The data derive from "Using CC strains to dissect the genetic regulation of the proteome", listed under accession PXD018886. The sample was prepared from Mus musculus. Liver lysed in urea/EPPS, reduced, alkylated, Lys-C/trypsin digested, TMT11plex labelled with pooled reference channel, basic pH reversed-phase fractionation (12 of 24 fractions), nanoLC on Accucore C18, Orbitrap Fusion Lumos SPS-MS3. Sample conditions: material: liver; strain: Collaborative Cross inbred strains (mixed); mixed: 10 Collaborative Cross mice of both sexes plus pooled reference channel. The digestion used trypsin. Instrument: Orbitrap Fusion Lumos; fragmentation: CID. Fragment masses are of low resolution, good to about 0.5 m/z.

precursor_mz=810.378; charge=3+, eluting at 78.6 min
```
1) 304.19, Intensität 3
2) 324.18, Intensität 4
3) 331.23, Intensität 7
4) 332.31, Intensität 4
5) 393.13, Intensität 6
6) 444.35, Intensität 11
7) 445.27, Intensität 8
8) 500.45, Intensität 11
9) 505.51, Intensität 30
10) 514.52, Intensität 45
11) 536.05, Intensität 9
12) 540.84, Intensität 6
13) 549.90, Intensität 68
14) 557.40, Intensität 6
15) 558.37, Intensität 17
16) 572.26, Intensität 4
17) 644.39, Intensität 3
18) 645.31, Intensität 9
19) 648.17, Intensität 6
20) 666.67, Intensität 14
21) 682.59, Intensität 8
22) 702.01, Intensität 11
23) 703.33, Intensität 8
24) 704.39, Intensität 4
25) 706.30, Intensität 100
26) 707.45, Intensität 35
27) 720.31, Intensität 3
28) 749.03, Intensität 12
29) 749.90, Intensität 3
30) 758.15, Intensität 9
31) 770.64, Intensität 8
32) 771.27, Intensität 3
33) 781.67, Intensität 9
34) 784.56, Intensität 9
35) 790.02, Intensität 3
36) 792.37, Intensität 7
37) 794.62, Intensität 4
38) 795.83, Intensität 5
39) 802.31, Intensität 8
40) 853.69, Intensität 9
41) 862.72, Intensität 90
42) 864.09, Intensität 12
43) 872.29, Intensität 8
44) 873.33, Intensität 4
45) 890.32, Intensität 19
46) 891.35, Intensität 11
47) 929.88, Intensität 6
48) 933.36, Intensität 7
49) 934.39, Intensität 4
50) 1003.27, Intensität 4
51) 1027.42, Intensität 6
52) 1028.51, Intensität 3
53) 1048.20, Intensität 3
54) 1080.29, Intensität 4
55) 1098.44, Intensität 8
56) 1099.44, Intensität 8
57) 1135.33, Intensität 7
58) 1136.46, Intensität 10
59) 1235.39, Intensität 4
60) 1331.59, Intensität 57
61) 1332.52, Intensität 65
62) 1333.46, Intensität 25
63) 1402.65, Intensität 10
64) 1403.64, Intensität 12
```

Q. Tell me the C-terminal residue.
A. The residue is arginine (R).

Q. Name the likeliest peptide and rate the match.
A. [TMT6plex]-EMTDPSHAPVSDMVMFSYR (secure)

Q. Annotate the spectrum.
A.
  331.23 a1
  514.52 b7++
  549.90 b8++
  572.26 y4
  666.67 y11++
  682.59 b11-H2O++
  702.01 y12++
  703.33 y5
  704.39 y5 isotope
  706.30 b4
  707.45 b4 isotope
  749.03 b12++
  770.64 y13++
  802.31 y6
  862.72 y15++
  864.09 b14++
  872.29 b6-H2O
  873.33 b6-H2O isotope
  890.32 b6
  891.35 b6 isotope
  933.36 y7
  934.39 y7 isotope
  1003.27 b16++
  1027.42 b7
  1028.51 b7 isotope
  1098.44 b8
  1135.33 y9
  1331.59 y11
  1402.65 y12

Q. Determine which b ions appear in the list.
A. b4, b6, b7, b8, b12, b14 and b16.

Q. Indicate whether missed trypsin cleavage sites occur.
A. Missed sites: 0.